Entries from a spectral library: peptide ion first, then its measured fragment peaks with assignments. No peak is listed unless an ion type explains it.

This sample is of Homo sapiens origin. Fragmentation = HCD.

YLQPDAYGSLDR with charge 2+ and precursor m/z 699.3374
101.071 52 Imm-Q
112.088 2 Imm-R-NH3
136.076 35 Imm-Y
175.119 21 y1
187.072 2 DA internal
201.124 5 SL internal
213.087 3 PD internal
242.150 3 LQ internal
249.160 39 a2
277.155 18 b2
405.211 9 b3
490.261 3 y4
497.236 5 y9 2+
547.284 22 y5
552.258 22 y10-H2O 2+
710.345 11 y6
781.381 22 y7
896.402 11 y8
993.462 100 y9
1104.485 9 y10-NH3
1121.521 10 y10
How sure: almost certain, 99%

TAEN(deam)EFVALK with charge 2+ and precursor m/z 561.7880
120.081 7 Imm-F
129.102 9 y1-H2O
130.086 6 y1-NH3
145.097 100 a2
147.113 14 y1
155.081 4 b2-H2O
173.092 64 b2
201.087 7 AE internal
227.065 3 EN(deam)-H2O internal
242.186 2 y2-H2O
245.076 7 EN(deam) internal
247.143 2 FV internal
260.197 11 y2
277.118 2 EF internal
302.134 5 b3
316.113 3 AEN(deam) internal
318.182 4 FVA internal
331.233 33 y3
356.106 4 EN(deam)E-H2O internal
358.174 3 EFV-H2O internal
374.119 4 EN(deam)E internal
376.186 2 EFV internal
392.145 8 N(deam)EF internal
399.147 2 b4-H2O
417.162 3 b4
430.302 14 y4
447.224 2 EFVA internal
491.215 4 N(deam)EFV internal
521.185 4 EN(deam)EF internal
528.195 2 b5-H2O
552.784 2 p-H2O 2+
577.371 17 y5
688.400 3 y6-H2O
706.411 16 y6
821.438 46 y7
932.473 15 y8-H2O
950.482 88 y8
1021.517 15 y9
How sure: almost certain, 99%

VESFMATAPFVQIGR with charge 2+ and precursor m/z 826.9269
120.080 26 Imm-F
169.096 3 AP internal
173.091 2 AT internal
175.118 3 y1
201.122 22 a2
203.085 3 MA internal
207.111 10 SF-CO internal
229.117 31 b2
232.139 9 y2
235.105 12 SF internal
245.128 6 PF internal
251.121 2 FM-CO internal
279.114 3 FM internal
298.139 17 b3-H2O
316.148 18 b3
345.223 7 y3
346.138 8 ESF-H2O internal
348.137 3 SFM-H2O internal
364.149 7 ESF internal
366.145 7 SFM internal
417.210 3 TAPF internal
445.204 7 b4-H2O
473.278 8 y4
495.189 2 ESFM internal
585.334 2 PFVQI internal
816.467 100 y7
819.366 2 b8-H2O
887.508 39 y8
988.551 56 y9
1041.569 3 y10-H2O
1059.589 53 y10
1190.625 26 y11
1191.631 27 y11 M+1
1337.688 8 y12
1338.690 10 y12 M+1
1424.733 9 y13
1425.735 15 y13 M+1
How sure: almost certain, 99%

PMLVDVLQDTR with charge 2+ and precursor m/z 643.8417
158.092 3 y1-NH3
175.119 8 y1
185.165 6 LV-CO internal
187.107 1 VD-CO internal
201.105 72 a2
213.160 2 LV internal
215.103 2 VD internal
217.137 7 ML-CO internal
229.100 100 b2
242.150 2 LQ internal
245.132 4 ML internal
258.156 3 y2-H2O
259.140 5 y2-NH3
276.166 97 y2
314.171 2 VDV internal
324.174 2 b3-H2O
328.188 6 LVD internal
342.184 52 b3
357.175 1 LQD internal
374.167 2 y3-NH3
391.191 4 y3
413.257 9 a4
427.255 2 LVDV internal
441.254 7 b4
459.225 2 MLVD internal
502.227 4 y4-NH3
519.252 10 y4
538.272 3 b5-H2O
556.279 9 b5
615.312 2 y5-NH3
632.336 22 y5
655.354 1 b6
731.404 45 y6
829.409 5 y7-NH3
846.430 67 y7
945.499 48 y8
1058.583 55 y9
1189.622 13 y10
How sure: almost certain, 99%